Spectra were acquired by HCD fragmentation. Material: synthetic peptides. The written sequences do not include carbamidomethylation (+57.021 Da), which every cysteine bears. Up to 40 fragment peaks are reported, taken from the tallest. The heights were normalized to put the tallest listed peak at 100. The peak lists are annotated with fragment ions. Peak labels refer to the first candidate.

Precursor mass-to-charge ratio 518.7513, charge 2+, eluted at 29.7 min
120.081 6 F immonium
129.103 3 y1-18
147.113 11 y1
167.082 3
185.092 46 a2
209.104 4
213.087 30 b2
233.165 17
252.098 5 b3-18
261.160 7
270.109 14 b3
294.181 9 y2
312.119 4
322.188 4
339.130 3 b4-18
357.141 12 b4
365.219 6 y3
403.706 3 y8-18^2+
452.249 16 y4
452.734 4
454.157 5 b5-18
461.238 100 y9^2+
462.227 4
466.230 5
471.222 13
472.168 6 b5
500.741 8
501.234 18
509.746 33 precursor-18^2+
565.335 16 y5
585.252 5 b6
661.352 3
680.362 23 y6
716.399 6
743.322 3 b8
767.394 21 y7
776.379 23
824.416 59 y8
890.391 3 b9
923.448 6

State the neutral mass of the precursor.
1035.488 Da, from (m/z − 1.00728) × 2.

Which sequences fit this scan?
DPGSDISAFK, probability 99%